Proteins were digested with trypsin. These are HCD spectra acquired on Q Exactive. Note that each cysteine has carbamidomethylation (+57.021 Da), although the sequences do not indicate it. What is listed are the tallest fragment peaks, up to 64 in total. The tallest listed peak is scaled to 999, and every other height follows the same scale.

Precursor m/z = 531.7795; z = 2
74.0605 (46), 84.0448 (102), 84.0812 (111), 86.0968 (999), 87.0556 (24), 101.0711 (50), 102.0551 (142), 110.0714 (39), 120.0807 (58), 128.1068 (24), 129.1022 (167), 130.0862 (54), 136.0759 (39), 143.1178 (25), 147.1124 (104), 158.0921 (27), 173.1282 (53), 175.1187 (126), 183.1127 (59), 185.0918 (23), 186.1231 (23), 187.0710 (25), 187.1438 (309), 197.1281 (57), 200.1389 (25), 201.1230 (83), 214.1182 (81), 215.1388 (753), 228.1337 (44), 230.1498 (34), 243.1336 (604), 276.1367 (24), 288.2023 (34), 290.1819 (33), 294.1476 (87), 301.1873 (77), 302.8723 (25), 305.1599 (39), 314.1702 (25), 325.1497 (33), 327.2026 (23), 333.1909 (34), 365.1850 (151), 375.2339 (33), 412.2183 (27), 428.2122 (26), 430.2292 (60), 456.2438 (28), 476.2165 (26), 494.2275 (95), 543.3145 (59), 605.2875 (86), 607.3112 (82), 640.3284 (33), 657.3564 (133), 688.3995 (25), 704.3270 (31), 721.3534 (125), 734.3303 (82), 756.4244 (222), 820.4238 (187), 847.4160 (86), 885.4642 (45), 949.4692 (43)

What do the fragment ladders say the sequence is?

The neutral mass calculated from the precursor m/z 531.7795 and charge 2+ is 1061.544 Da.

Reading the y ions from the C-terminus, with water plus a proton (19.018) as the start:
y1 147.1124: +128.0946 = K
y2 294.1476: +147.0352 = M(+15.99)
y3 365.1850: +71.0374 = A
y4 494.2275: +129.0425 = perhaps E
y5 607.3112: +113.0837 = L/I
y6 721.3534: +114.0422 = N
y7 820.4238: +99.0704 = V
y8 949.4692: +129.0454 = E
Intact peptide (MH+) less the final y ion: 113.08 = L/I

b fragments, read from the N-terminus, starting with one proton (1.007):
b2 243.1336: +242.1263 = possibly E + L/I, or K + N
b4 456.2438: +213.1102 = possibly G + R, or N + V

Reading, N- to C-terminus: LEVNL<gap 129.0425>AM(+15.99)K (unresolved stretches are given as masses). Mass does not tell L from I, so L stands for either.

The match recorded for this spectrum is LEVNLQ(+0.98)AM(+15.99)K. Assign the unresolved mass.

Q(+0.98) accounts for the 129.0425 gap (calc. 129.043).
Calculated mass 1061.543 Da; observed 1061.544 Da.

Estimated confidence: very high
Marked peaks: {"imm. E-H2O": 84.0448, "imm. K-NH3": 84.0812, "imm. L/I": 86.0968, "imm. N": 87.0556, "imm. E": 102.0551, "y1-H2O": 129.1022, "y1-NH3": 130.0862, "y1": 147.1124, "internal VN-CO": 186.1231, "internal NL-CO": 200.1389, "internal VN": 214.1182, "a2": 215.1388, "internal NL": 228.1337, "y2-CH4SO": 230.1498, "b2": 243.1336, "y2-H2O": 276.1367, "y2": 294.1476, "y3-CH4SO": 301.1873, "internal LQ(+0.98)A": 314.1702, "internal VNL": 327.2026, "y3": 365.1850, "internal NLQ(+0.98)A": 428.2122, "y4-CH4SO": 430.2292, "b4": 456.2438, "y4-H2O": 476.2165, "y4": 494.2275, "y5-CH4SO": 543.3145, "y5": 607.3112, "y6-CH4SO": 657.3564, "y6-NH3": 704.3270, "y6": 721.3534, "y7-CH4SO": 756.4244, "y7": 820.4238, "y8-CH4SO": 885.4642, "y8": 949.4692}